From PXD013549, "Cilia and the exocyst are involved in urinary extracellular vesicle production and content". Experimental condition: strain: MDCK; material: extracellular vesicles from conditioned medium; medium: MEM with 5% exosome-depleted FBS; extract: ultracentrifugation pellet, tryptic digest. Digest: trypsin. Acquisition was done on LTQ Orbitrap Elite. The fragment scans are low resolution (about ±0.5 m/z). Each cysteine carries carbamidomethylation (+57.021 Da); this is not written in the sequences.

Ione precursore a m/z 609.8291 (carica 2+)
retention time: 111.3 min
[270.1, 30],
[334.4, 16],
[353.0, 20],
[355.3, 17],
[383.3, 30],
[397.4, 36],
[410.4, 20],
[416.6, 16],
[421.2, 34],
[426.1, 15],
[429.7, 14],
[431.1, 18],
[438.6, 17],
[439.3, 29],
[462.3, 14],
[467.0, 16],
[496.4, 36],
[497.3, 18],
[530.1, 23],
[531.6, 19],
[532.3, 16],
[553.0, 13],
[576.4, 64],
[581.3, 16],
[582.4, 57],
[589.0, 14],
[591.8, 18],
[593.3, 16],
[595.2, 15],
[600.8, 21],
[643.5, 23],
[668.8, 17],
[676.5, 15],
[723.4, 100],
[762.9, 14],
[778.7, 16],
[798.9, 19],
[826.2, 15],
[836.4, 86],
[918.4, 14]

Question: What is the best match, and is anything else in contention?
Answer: VGLILFGNDDR, secure

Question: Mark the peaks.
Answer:
b3+ 270.1
a4+ 355.3
b4+ 383.3
b5+ 496.4
y5+ 576.4
prec-H2O++ 600.8
b6+ 643.5
y6+ 723.4
y7+ 836.4

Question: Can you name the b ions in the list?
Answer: b3, b4, b5 and b6.

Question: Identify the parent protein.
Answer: 10-formyltetrahydrofolate dehydrogenase (A0A8C0MTK8), residues 296 to 306; number of other genes with the same peptide: 8.

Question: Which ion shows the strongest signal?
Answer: The ion y6+ accounts for m/z 723.4: the last 6 residues (FGNDDR), charge 1+.

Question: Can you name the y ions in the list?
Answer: y5, y6 and y7.